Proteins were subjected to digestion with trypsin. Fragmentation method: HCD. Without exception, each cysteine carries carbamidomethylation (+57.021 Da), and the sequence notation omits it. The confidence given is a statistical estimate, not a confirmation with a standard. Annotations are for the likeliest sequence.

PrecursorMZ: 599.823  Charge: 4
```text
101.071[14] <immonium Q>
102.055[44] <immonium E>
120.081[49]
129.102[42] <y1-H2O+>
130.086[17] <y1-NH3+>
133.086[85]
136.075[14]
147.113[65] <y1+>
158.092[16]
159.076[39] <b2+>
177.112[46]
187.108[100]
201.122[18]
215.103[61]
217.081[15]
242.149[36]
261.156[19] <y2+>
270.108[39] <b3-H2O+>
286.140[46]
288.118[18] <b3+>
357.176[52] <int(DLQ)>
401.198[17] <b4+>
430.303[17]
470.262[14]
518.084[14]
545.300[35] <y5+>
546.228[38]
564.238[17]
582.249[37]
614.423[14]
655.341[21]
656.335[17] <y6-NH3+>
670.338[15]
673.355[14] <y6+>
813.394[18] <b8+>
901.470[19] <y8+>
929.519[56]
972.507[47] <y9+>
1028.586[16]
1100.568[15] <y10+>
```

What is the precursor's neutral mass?
Taking the proton mass 1.00728 off the m/z and then multiplying by 4 gives 2395.263 Da.

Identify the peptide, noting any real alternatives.
ASELPVSEVASILQADLQNGLNK
Confidence: 0.99

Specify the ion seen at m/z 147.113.
Assignment for m/z 147.113: y1+, i.e. the last residue (K), charge 1+.